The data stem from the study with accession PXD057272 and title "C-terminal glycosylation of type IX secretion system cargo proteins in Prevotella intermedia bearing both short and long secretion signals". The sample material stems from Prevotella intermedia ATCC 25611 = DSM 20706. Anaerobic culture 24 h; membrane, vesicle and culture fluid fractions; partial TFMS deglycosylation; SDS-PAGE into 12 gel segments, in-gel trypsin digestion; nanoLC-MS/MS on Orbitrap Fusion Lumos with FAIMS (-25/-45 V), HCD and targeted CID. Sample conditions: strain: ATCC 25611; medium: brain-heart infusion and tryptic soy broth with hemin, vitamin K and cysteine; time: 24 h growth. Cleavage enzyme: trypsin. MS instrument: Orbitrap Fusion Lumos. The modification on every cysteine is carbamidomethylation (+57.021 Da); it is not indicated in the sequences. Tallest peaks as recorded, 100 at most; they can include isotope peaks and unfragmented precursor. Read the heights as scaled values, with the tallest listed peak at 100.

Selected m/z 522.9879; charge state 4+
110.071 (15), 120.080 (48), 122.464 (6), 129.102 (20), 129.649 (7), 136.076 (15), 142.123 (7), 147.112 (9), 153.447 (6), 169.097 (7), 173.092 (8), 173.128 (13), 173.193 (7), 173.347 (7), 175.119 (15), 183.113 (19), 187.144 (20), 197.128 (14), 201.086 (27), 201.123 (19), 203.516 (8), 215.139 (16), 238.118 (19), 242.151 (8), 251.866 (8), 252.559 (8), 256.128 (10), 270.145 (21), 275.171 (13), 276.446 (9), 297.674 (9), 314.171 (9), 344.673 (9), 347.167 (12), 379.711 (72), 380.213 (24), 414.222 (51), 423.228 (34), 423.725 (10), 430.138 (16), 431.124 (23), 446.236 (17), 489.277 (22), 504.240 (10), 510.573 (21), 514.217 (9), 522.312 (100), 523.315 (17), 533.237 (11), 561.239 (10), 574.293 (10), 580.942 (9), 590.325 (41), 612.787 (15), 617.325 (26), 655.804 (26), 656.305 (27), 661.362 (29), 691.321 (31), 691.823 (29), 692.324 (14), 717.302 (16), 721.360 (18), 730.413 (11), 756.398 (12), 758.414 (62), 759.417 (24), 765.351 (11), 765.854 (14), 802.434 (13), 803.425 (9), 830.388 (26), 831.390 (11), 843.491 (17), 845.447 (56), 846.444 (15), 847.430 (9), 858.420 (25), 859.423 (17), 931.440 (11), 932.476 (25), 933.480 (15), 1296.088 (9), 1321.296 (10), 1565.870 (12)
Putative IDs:
* QGM[+15.9949]DLFASNNHHFQVGDR, 99%
Modified residues: oxidation on M3
Formula: C88H129N29O29S
Calculated mass: 2087.9232 Da
Cleavages seen: 9 of 17
Order taken from the database: Q1-L5, S8-H11, G16-D17
Assigned peaks: 120.080: immonium F, 691.321: y12²⁺, 691.823: y12²⁺ 13C, 656.305: y11²⁺ 13C, 655.804: y11²⁺, 858.420: y7, 431.124: b4-NH3, 721.360: y6, 859.423: y7 13C, 446.236: y4, 430.138: b4-H2O, 175.119: y1, 110.071: immonium H, 692.324: y12²⁺ 13C2, 347.167: y3, 533.237: a5, 574.293: y5, 561.239: b5
Probably mixed in: AELILNGGEK (2+), giving 147.112: y1, 201.086: b2, 314.171: b3, 504.240: y5, 617.325: y6, 730.413: y7, 843.491: y8